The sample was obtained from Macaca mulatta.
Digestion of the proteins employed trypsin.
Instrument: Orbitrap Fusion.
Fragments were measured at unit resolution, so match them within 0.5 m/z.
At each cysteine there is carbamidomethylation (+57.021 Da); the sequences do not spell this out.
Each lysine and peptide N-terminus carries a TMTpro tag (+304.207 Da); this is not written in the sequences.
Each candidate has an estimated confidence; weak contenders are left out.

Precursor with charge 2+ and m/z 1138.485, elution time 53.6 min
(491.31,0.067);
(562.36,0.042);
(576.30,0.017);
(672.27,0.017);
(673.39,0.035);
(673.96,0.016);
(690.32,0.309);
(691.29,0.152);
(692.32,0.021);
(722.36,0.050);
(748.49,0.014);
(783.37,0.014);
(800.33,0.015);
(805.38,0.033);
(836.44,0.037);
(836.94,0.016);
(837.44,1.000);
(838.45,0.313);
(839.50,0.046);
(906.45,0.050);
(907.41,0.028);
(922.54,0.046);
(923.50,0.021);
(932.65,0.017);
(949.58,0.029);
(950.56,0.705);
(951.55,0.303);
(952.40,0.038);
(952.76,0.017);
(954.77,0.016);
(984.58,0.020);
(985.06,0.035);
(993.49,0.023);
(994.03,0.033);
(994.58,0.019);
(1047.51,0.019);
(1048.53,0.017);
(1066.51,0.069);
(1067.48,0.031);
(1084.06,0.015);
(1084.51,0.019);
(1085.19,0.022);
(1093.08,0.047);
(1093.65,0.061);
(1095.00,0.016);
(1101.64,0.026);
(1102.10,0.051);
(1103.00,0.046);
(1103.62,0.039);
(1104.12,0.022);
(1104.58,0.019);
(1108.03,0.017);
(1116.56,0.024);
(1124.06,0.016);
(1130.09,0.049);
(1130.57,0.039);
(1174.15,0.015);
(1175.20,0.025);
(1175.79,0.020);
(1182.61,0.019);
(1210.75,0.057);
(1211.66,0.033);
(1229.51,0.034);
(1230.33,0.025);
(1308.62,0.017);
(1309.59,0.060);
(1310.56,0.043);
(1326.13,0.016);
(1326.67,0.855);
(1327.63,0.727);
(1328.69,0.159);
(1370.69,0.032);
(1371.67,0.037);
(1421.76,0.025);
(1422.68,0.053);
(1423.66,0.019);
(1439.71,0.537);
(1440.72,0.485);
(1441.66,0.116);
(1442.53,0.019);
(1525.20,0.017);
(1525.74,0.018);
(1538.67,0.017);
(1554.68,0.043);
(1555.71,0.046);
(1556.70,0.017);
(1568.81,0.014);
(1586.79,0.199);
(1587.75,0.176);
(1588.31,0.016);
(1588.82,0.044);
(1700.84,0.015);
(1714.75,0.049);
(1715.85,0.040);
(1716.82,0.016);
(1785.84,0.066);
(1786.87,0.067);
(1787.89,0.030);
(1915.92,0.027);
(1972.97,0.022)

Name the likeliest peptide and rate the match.
  GEACDIPYCTDNCGSPR [99%]

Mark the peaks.
491.31 = b2+, 562.36 = b3+, 576.30 = y5+, 673.39 = y6-NH3+, 690.32 = y6+, 691.29 = y6+ 13C, 722.36 = b4+, 805.38 = y7+, 837.44 = b5+, 838.45 = b5+ 13C, 906.45 = y8+, 907.41 = y8+ 13C, 922.54 = a6+, 950.56 = b6+, 951.55 = b6+ 13C, 1066.51 = y9+, 1067.48 = y9+ 13C, 1210.75 = b8+, 1229.51 = y10+, 1230.33 = y10+ 13C, 1309.59 = y11-NH3+, 1310.56 = y11-NH3+ 13C, 1326.67 = y11+, 1327.63 = y11+ 13C, 1370.69 = b9+, 1421.76 = y12-H2O+, 1422.68 = y12-NH3+, 1423.66 = y12-NH3+ 13C, 1439.71 = y12+, 1440.72 = y12+ 13C, 1554.68 = y13+, 1555.71 = y13+ 13C, 1568.81 = b11-H2O+, 1586.79 = b11+, 1587.75 = b11+ 13C, 1700.84 = b12+, 1714.75 = y14+, 1715.85 = y14+ 13C, 1785.84 = y15+, 1786.87 = y15+ 13C

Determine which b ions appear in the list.
b2, b3, b4, b5, b6, b8, b9, b11 and b12.

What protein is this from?
Attractin (ATRN, F6X837), residues 280 to 296 (other genes whose proteins hold it: 1).